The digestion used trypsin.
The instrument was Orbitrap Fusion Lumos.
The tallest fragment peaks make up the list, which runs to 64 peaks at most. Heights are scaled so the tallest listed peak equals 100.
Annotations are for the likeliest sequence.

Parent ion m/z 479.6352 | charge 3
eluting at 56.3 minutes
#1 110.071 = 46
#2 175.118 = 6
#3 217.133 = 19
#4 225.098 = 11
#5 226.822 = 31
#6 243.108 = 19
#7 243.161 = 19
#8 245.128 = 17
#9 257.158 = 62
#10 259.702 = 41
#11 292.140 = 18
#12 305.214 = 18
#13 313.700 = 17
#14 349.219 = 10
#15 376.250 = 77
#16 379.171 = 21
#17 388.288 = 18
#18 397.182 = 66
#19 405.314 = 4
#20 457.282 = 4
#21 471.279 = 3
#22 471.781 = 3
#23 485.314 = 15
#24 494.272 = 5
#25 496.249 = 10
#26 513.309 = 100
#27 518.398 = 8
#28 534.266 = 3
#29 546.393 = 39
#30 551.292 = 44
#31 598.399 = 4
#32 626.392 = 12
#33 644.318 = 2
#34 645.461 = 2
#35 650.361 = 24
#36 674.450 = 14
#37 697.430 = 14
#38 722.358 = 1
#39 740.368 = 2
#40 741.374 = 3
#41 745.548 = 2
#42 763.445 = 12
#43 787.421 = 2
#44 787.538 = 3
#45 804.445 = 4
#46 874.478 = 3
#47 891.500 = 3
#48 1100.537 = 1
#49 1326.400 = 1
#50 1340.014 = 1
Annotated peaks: 175.118 y1+, 494.272 y4+, 551.292 y5+, 650.361 y6+, 763.445 y7+, 891.500 y8+, 546.393 b2+, 674.450 b3+, 787.538 b4+, 534.266 y5-NH3+, 874.478 y8-NH3+, 405.314 a1+, 518.398 a2+, 305.214 tag ion
Plausible peptides:
  K(+304.21)LQLVGVGYR (confidence 0.95)
PTMs: a TMTpro tag on K1; Theoretical neutral mass: 1435.8836 Da; Intensity explained: 22%; Backbone bonds with an ion: 6 of 9; Neutral mass: 1435.884 Da; Order not fixed by the main ion series: K1-L2, V7-Y9